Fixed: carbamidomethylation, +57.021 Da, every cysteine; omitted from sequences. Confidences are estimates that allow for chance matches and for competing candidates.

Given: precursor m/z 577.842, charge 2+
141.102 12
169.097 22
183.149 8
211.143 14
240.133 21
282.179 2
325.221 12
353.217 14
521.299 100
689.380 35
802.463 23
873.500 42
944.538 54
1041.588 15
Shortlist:
1) LPAAITEQLAK [very strong, 99%]
Modifications: none | Molecular formula: C52H91N13O16 | Calculated mass: 1153.6707 Da | Bond coverage: 5 of 10 | Precursor neutral mass: 1153.669 Da | Stretches of unproven order: T6-K11
Annotated peaks: {"y10^2+": 521.30, "y9": 944.54, "y8": 873.50, "y6": 689.38, "y7": 802.46, "internal PA": 169.10, "internal PAA": 240.13, "y10": 1041.59, "b2": 211.14, "b4": 353.22, "a4": 325.22, "internal PA-CO": 141.10, "a2": 183.15, "b3": 282.18}

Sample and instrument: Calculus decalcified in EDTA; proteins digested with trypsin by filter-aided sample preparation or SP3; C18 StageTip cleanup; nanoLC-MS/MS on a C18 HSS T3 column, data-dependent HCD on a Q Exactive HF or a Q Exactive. The digestion used trypsin. Instrument = Q Exactive HF.